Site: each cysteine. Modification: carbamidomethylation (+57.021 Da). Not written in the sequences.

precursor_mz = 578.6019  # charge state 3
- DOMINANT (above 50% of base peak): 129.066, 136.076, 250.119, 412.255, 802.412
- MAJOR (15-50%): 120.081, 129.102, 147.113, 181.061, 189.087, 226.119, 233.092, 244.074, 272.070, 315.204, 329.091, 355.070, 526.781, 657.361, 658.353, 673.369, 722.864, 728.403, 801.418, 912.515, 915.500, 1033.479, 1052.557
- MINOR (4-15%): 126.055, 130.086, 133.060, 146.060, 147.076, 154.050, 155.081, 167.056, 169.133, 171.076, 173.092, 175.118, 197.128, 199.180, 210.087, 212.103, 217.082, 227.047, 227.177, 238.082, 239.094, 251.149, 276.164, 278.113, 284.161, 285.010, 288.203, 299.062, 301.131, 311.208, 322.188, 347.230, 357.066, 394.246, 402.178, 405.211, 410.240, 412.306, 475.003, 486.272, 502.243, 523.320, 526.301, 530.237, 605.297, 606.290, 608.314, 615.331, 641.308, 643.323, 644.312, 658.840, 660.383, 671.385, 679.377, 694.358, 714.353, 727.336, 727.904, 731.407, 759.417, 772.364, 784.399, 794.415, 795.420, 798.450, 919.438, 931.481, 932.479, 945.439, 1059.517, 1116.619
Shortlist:
1. ECGATYHLEFNPPAK [very high]
Modified residues: only the fixed ones; Elemental formula: C77H112N20O24S; Theoretical neutral mass: 1732.7879 Da; Intensity explained: 37%
Fragment ions: 120.081 -> immonium F | 129.102 -> y1-H2O | 130.086 -> y1-NH3 | 136.076 -> immonium Y | 147.113 -> y1 | 272.070 -> b2-H2O | 315.204 -> y3 | 329.091 -> b3-H2O | 394.246 -> y4-H2O | 402.178 -> internal TYH | 412.255 -> y4 | 526.301 -> y5 | 526.781 -> y9++ | 608.314 -> y10++ | 658.840 -> y11++ | 673.369 -> y6 | 694.358 -> y12++ | 714.353 -> y13-NH3++ | 722.864 -> y13++ | 784.399 -> y7-H2O | 802.412 -> y7 | 915.500 -> y8 | 1052.557 -> y9

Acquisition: The proteins were cleaved with trypsin. Instrument and fragmentation method: Q Exactive HF, HCD.